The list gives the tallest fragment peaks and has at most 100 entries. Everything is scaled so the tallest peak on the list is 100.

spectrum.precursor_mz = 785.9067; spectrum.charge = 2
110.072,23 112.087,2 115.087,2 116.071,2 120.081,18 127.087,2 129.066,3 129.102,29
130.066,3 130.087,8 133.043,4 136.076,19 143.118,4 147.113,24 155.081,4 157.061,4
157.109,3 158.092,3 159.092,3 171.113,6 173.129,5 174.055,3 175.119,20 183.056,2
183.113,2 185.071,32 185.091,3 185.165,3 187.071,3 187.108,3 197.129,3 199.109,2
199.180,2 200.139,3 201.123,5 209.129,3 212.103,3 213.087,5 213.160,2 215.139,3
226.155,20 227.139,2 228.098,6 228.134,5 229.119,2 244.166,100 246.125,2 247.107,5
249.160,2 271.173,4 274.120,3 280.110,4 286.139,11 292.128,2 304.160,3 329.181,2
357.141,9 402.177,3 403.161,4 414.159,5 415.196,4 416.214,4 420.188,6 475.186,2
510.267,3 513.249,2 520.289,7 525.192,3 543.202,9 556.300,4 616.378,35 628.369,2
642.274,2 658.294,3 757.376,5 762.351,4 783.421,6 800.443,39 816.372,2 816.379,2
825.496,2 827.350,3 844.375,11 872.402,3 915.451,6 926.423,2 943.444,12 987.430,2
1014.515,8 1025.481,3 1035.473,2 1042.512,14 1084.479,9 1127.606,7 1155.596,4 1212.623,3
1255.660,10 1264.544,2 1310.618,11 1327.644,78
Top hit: REEGWWVVIGDPK (0.99)
Elemental formula: C73H107N19O20; Calculated monoisotopic mass: 1569.7940 Da; Error: +3.1 ppm; Cleavages seen: 9 of 12; Precursor neutral mass: 1569.799 Da; Order taken from the database: R1-E3, G4-W5
Peak assignments:
244.17  y(2)
1327.64  b(11)
129.10  y(1)-H2O
147.11  y(1)
226.16  y(2)-H2O
1042.51  b(8)
943.44  b(7)
1310.62  b(11)-NH3
844.38  b(6)
286.14  internal IGD
1014.52  a(8)
130.09  y(1)-NH3
1127.61  a(9)
915.45  a(7)
415.20  b(3)
1155.60  b(9)
416.21  y(4)
658.29  b(5)
159.09  immonium W
1212.62  b(10)
827.35  b(6)-NH3
1025.48  b(8)-NH3
227.14  y(2)-NH3
926.42  b(7)-NH3
816.38  a(6)
112.09  immonium R-NH3
513.25  b(8)-NH3++
628.37  y(6)

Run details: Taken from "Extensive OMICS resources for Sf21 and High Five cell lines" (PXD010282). The study's record names Spodoptera frugiperda and Trichoplusia ni. The sample: strain: Sf21; material: cells; extract: tryptic peptides, high pH reversed-phase prefractionated; method: MaxQuant Andromeda peak list, HCD FTMS. The proteins had been digested by trypsin. Processing: isotope clusters collapsed and converted to charge 1; other peaks left as measured.